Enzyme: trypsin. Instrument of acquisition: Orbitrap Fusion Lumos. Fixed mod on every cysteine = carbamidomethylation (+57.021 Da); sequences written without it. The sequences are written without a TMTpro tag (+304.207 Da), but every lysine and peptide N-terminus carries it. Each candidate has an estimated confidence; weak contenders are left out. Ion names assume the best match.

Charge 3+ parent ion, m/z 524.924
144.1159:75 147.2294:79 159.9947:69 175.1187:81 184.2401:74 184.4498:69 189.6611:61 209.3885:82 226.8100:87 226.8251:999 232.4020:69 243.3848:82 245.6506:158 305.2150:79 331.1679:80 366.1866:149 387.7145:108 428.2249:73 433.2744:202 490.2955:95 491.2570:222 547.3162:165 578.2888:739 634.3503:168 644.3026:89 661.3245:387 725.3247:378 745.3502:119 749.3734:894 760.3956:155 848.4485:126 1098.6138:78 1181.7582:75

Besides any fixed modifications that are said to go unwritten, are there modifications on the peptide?
Yes, it bears oxidation on M7.

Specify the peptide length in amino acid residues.
Peptide length = 12 residues.

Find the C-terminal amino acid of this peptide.
Arginine [R].

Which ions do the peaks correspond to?
ion	m/z
y1	175.1187
tag ion	305.2150
b1	433.2744
b2	490.2955
y4	491.2570
b3	547.3162
y5	578.2888
b4	634.3503
y6-CH4SO	661.3245
y6	725.3247
b5	749.3734
y7-CH4SO	760.3956
b6	848.4485

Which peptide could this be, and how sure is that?
- QGGSDVM(+15.99)SNTTR: 99%